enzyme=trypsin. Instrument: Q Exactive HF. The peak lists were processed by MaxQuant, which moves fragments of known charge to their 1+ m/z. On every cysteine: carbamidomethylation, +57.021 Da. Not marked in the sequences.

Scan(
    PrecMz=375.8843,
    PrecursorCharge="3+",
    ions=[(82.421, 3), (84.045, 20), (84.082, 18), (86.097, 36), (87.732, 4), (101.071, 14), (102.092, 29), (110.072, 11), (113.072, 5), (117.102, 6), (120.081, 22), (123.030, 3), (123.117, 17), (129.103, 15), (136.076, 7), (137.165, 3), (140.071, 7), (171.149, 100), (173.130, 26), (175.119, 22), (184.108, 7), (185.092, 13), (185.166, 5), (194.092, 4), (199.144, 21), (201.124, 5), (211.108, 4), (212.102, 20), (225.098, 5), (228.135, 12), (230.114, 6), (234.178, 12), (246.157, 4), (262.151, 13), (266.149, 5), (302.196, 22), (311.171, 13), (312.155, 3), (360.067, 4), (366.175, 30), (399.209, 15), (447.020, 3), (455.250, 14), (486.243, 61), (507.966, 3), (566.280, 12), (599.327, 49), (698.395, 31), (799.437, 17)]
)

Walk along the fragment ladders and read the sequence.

Precursor m/z 375.8843, charge 3+, neutral mass 1124.631 Da.

y ions in order from the C-terminus, measured from water plus a proton (19.018):
y1 175.119: +156.101 = R
y2 262.151: +87.032 = S
y3 399.209: +137.058 = H
y4 486.243: +87.034 = S
y5 599.327: +113.084 = L/I
y6 698.395: +99.068 = V
y7 799.437: +101.042 = T
From the final y ion to the whole peptide (MH+): 326.20 = an unassigned stretch

The steps fix {326.20}TVLSHSR, where a mass stands for residues that they leave open. L = Leu or Ile.

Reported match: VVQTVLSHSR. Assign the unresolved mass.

- VVQ: calculated 326.195, observed 326.20
The whole peptide comes to 1124.630 Da, against 1124.631 measured.

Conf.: 0.99
Explained peaks: Imm-Q-NH3 at 84.045, Imm-L/I at 86.097, Imm-Q at 101.071, Imm-H at 110.072, a2+ at 171.149, int TV-CO at 173.130, y1+ at 175.119, b2+ at 199.144, int TV at 201.124, int QT-H2O at 212.102, int SH at 225.098, int VQ at 228.135, int QT at 230.114, y2+ at 262.151, y3+ at 399.209, y8-H2O++ at 455.250, y4+ at 486.243, y5+ at 599.327, y6+ at 698.395, y7+ at 799.437